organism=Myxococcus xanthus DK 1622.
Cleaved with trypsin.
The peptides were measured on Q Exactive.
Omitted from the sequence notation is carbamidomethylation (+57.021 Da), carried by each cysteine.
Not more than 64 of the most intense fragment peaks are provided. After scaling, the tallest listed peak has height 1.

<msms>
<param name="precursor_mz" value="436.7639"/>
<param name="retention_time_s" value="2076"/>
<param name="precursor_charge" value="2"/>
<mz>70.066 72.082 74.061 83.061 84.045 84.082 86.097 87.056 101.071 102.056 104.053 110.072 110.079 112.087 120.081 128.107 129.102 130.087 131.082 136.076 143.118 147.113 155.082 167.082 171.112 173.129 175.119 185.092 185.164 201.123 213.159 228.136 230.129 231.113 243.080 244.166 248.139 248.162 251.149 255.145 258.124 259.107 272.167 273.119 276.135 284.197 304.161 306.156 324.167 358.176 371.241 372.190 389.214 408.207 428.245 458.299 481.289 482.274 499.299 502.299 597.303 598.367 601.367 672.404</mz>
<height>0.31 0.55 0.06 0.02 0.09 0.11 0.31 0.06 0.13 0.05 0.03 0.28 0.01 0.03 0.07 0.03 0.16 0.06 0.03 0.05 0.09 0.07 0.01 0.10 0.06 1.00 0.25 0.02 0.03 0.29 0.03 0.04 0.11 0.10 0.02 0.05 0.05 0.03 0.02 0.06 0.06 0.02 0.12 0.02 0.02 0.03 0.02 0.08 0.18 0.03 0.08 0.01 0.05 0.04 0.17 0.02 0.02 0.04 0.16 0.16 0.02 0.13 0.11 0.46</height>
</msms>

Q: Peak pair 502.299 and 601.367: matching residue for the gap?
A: gap=99.068; residue=valine (V); residue mass=99.068

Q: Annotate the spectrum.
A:
immonium V: 72.082
a1: 74.061
immonium L/I: 86.097
immonium R-17: 112.087
int VA-28: 143.118
int VA: 171.112
a2: 173.129
y1: 175.119
int VL-28: 185.164
b2: 201.123
int VL: 213.159
a3: 244.166
y2-17: 273.119
int AVL: 284.197
y3-17: 372.190
y3: 389.214
y4: 502.299
y5: 601.367
y6: 672.404

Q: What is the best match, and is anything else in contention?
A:
1) TVAVLVDR - very high